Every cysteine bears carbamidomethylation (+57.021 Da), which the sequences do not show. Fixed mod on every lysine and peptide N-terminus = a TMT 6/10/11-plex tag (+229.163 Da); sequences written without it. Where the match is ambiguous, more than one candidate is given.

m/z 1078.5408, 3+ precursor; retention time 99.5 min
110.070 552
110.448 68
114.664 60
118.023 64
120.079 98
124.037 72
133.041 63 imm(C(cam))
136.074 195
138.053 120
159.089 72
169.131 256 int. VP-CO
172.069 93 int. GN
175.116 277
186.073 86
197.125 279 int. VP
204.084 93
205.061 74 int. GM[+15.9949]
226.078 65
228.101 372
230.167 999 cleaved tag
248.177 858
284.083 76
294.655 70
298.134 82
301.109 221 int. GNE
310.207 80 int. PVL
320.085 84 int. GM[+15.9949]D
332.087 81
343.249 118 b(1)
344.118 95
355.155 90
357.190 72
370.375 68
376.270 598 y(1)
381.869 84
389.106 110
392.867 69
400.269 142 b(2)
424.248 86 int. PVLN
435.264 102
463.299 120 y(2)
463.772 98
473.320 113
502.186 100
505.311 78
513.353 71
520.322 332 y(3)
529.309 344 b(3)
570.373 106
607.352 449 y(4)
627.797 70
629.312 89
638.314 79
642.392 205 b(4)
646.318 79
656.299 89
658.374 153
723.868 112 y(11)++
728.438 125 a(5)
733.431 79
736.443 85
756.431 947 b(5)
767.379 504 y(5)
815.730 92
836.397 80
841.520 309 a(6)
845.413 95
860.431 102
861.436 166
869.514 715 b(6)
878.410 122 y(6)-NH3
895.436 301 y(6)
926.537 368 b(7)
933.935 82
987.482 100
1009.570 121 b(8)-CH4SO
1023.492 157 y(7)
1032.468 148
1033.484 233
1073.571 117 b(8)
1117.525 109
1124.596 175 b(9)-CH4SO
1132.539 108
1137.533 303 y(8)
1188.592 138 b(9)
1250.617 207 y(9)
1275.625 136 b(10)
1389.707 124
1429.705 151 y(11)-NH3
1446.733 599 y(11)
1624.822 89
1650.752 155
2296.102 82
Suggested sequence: LGELNIGM[+15.9949]DSLGNEVPVLNQQCSGSK, probability 99%
Mass error: -14.5 ppm
Matched intensity: 59%
Species: Mus musculus
Observed mass: 3232.601 Da

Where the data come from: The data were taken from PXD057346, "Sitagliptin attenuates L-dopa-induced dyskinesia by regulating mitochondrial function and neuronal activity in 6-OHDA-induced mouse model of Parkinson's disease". organism=Mus musculus. Recorded for this sample: run type: fraction series; material: striatum; mixed conditions: vehicle + L-dopa and sitagliptin + L-dopa; fraction: fraction 07. The peptides result from digestion with trypsin. Data were collected with HCD fragmentation on Orbitrap Exploris 240.